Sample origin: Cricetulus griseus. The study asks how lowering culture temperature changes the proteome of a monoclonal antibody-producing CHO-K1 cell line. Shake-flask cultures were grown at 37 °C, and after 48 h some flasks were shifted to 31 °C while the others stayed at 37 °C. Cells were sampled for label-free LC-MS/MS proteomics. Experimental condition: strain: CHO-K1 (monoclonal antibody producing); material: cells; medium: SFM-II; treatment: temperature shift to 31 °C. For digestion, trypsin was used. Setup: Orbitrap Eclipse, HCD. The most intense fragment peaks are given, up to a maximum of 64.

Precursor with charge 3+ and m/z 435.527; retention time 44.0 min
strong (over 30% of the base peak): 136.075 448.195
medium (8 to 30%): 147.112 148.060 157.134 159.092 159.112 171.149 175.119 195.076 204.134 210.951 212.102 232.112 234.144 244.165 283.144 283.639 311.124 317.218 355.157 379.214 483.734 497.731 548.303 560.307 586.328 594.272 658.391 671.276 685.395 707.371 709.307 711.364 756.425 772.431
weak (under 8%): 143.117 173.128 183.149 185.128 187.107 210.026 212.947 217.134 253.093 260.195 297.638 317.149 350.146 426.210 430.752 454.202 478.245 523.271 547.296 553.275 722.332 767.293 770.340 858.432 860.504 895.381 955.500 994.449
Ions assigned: 148.060 y1, 311.124 y2, 594.272 b5, 709.307 b6, 355.157 b6^2+, 895.381 b7, 448.195 b7^2+, 994.449 b8, 497.731 b8^2+, 767.293 PC(cam)AHDW internal, 136.075 imm(Y), 159.092 imm(W)
Likeliest peptide: KPC(cam)AHDWVYE
Match confidence: firm, 98%
Chemical formula: C59H81N15O17S; Calculated mass: 1303.5656 Da; Source protein: Nucleoside diphosphate kinase (LOC100765627, G3HBD3); Location: 143-152; Species: Cricetulus griseus; Observed mass: 1303.559 Da; Termini: one end was not made by the enzyme